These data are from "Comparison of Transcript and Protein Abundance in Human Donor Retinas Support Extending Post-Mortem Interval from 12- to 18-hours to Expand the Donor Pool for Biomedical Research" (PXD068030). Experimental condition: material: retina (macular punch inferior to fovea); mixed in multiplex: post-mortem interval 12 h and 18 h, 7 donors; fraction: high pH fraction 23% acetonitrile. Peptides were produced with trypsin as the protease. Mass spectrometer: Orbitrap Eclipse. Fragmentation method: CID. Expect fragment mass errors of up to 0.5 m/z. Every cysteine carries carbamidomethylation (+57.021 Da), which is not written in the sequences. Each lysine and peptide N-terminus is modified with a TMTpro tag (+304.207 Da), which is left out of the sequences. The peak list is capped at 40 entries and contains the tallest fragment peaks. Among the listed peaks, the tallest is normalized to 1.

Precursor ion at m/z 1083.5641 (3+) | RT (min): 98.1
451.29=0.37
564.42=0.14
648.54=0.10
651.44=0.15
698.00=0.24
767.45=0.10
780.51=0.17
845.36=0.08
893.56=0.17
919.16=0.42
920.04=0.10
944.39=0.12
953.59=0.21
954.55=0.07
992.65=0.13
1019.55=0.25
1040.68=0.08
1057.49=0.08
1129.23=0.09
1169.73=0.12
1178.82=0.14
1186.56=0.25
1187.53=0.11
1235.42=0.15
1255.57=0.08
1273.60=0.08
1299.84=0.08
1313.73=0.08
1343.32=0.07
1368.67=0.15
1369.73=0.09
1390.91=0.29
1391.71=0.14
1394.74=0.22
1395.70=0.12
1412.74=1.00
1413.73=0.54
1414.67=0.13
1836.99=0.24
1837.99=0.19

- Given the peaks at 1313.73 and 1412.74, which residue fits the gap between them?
  The match is valine (V): gap 99.01, residue mass 99.07.

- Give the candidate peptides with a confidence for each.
  - YADISVSEGSVPESADMDVVLESLK	99%

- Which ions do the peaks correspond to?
  451.29 (y_1), 564.42 (y_2), 651.44 (y_3), 780.51 (y_4), 893.56 (y_5), 992.65 (y_6), 1836.99 (y_14), 919.16 (y_14++), 767.45 (b_4), 953.59 (b_6), 1313.73 (b_10), 1412.74 (b_11), 1129.23 (b_19++), 1178.82 (b_20++), 1235.42 (b_21++), 1299.84 (b_22++), 1343.32 (b_23++), 1394.74 (b_11-H2O), 1169.73 (b_20-H2O++ or b_8), 954.55 (b_6 13C), 1395.70 (b_11-H2O 13C), 1413.73 (b_11 13C), 1837.99 (y_14 13C)

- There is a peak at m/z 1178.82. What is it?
  m/z: 1178.82 | Ion: b_20++ | Description: the first 20 residues (YADISVSEGSVPESADMDVV), charge 2+

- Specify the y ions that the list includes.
  y1, y2, y3, y4, y5, y6 and y14.